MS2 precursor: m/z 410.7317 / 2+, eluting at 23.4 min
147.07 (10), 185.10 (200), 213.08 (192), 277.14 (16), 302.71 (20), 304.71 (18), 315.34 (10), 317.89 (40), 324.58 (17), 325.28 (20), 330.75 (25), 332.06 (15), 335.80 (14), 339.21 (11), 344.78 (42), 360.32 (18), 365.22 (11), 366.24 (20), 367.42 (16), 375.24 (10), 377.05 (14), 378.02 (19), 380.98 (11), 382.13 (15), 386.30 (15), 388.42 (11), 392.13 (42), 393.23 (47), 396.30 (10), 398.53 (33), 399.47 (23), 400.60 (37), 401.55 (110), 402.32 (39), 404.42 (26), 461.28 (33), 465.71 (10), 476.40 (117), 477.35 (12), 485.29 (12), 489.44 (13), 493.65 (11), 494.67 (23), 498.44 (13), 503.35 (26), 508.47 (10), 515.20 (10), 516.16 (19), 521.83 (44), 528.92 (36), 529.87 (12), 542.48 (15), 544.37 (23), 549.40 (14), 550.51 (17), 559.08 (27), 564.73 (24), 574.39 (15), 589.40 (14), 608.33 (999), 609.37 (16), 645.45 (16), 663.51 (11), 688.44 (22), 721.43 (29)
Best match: VIFEANK (confidence 0.90)
PTMs: none; Formula: C38H61N9O11; Precursor mass error: -0.3 ppm; Matched intensity: 55%; Measured neutral mass: 819.449 Da
Matched peaks: 608.33 -> y5 | 721.43 -> y6 | 213.08 -> b2 | 185.10 -> a2 | 401.55 -> prec-H2O++ | 609.37 -> y5 13C

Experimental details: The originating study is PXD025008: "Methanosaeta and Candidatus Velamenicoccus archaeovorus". Conditions of this sample: run type: fraction series; organism: Methanosaeta and Candidatus Velamenicoccus archaeovorus (enrichment culture); material: cells; medium: methanogenic medium with limonene as carbon source; fraction: gel slice 10. The digestion used trypsin. Precursors were fragmented using CID; instrument: LTQ Orbitrap Velos. The fragment scans are low resolution (about ±0.5 m/z).